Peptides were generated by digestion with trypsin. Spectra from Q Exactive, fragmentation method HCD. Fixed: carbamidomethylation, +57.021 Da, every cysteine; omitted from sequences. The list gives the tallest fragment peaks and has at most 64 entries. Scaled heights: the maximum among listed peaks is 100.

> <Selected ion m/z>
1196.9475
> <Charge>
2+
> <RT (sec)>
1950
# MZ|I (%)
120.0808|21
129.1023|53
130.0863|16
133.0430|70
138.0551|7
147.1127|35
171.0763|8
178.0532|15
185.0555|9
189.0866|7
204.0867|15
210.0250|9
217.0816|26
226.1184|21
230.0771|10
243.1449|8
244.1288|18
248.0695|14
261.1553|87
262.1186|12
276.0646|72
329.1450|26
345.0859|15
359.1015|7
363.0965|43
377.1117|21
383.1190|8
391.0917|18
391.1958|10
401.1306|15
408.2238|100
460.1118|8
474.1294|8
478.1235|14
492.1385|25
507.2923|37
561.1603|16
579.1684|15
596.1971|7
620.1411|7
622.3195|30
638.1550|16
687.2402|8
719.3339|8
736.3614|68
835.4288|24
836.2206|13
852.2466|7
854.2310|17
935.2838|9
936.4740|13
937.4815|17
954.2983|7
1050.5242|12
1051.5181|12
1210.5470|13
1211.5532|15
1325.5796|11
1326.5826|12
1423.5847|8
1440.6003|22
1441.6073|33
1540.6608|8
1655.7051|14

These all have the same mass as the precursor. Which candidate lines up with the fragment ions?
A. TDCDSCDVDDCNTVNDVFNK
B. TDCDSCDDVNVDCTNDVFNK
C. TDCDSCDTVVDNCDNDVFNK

A, i.e. TDCDSCDVDDCNTVNDVFNK.

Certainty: 0.99
Labelled peaks: 120.0808 is imm(F) | 129.1023 is y1-H2O | 130.0863 is y1-NH3 | 133.0430 is imm(C(cam)) | 147.1127 is y1 | 189.0866 is a2 | 217.0816 is b2 | 230.0771 is internal ND | 243.1449 is y2-H2O | 244.1288 is y2-NH3 | 248.0695 is internal SC | 261.1553 is y2 | 262.1186 is internal FN | 276.0646 is internal DC | 329.1450 is internal VND | 345.0859 is internal CDS-H2O | 359.1015 is b3-H2O | 363.0965 is internal CDS | 377.1117 is b3 | 391.0917 is internal DCD | 391.1958 is y3-NH3 | 408.2238 is y3 | 474.1294 is b4-H2O | 478.1235 is internal DCDS | 492.1385 is b4 | 507.2923 is y4 | 561.1603 is b5-H2O | 579.1684 is b5 | 622.3195 is y5 | 719.3339 is y6-NH3 | 736.3614 is y6 | 835.4288 is y7 | 836.2206 is b7-H2O | 854.2310 is b7 | 935.2838 is b8-H2O | 936.4740 is y8 | 1050.5242 is y9 | 1210.5470 is y10 | 1211.5532 is y10 13C | 1325.5796 is y11 | 1326.5826 is y11 13C | 1423.5847 is y12-NH3 | 1440.6003 is y12 | 1441.6073 is y12 13C